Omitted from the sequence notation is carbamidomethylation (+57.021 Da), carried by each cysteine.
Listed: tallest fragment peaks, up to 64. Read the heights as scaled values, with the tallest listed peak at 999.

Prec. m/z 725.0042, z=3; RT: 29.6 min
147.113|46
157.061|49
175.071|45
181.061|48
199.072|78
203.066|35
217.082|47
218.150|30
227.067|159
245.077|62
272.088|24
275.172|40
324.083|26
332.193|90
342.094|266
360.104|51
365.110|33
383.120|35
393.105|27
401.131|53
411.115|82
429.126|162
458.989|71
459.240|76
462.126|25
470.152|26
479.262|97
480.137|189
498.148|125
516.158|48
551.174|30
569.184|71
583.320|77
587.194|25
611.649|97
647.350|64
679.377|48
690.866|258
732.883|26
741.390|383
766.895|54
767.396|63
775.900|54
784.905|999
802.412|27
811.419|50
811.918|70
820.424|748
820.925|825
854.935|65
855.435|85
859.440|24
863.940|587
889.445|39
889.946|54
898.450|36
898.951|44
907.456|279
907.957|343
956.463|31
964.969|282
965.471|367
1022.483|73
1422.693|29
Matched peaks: 147.113 [y1 +K]; 218.150 [y2 +A]; 275.172 [y3 +G]; 332.193 [y4 +G]; 479.262 [y5 +F]; 679.377 [y7 +SI]; 583.320 [y12^2+]; 647.350 [y13^2+ +Q]; 690.866 [y14^2+ +S]; 741.390 [y15^2+ +T]; 784.905 [y16^2+ +S]; 820.424 [y17^2+ +A]; 863.940 [y18^2+ +S]; 907.456 [y19^2+ +S]; 964.969 [y20^2+ +D]; 1022.483 [y21^2+ +D]; 245.077 [b2 +ED]; 360.104 [b3 +D]; 732.883 [y15-NH3^2+]; 775.900 [y16-H2O^2+]; 811.419 [y17-H2O^2+]; 811.918 [y17-NH3^2+]; 854.935 [y18-H2O^2+]; 855.435 [y18-NH3^2+]; 898.450 [y19-H2O^2+]; 898.951 [y19-NH3^2+]; 956.463 [y20-NH3^2+]; 227.067 [b2-H2O]; 342.094 [b3-H2O]; 429.126 [b4-H2O]; 516.158 [b5-H2O]; 587.194 [b6-H2O]; 217.082 [a2]; 157.061 [internal-SS-H2O]; 175.071 [internal-SS]; 203.066 [internal-DS]; 820.925 [y17^2+ 13C]; 907.957 [y19^2+ 13C]; 965.471 [y20^2+ 13C]
Top hit: EDDSSASTSQSTRAASIFGGAK, 99%
PTMs: none
Matched intensity: 83%
Backbone bonds with an ion: 16 of 21
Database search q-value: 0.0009
Protein: Eukaryotic translation initiation factor 4B (EIF4B, P23588)
Location: 344-365
Observed mass: 2171.991 Da
Order taken from the database: S11-A15, S16-I17

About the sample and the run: Organisms in this study: Homo sapiens and Mus musculus. Recorded for this sample: genotype: JMJD5 catalytically dead mutant. enzyme=trypsin. Fragment spectra were generated by HCD and measured on Orbitrap Fusion Lumos.